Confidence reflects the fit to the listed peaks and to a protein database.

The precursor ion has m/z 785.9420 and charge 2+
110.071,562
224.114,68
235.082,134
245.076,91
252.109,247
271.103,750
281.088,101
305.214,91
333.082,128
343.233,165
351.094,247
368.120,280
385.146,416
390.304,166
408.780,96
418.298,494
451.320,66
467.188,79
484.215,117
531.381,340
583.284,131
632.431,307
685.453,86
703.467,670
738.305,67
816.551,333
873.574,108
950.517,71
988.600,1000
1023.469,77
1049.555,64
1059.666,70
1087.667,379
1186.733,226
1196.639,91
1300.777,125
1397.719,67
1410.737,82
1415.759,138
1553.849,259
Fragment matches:
mz,ion
988.600,b7
271.103,y2
703.467,b4
110.071,H immonium
418.298,b1
385.146,y3
1087.667,b8
531.381,b2
816.551,b5
632.431,b3
368.120,y3-NH3
252.109,int NH
1186.733,b9
390.304,a1
583.284,y5
1300.777,b10
484.215,y4
873.574,b6
305.214,intact tag
685.453,b4-H2O
467.188,y4-NH3
1023.469,y10-NH3
1059.666,a8
224.114,int NH-CO
738.305,y7-NH3
Interpretation: [TMTpro]-LITAIGDVVNHD (99%)
Calculated monoisotopic mass: 1569.8687 Da
Error: +0.5 ppm
Matched intensity: 80%
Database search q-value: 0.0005
Measured neutral mass: 1569.869 Da

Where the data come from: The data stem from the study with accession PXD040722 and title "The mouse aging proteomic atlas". The sample was sourced from Mus musculus. Sample details: strain: C57BL/6J; genotype: wild type; mixed in run: ages 6, 15, 24 and 30 months. Digestion: trypsin. Mass spectrometer used: Orbitrap Fusion Lumos.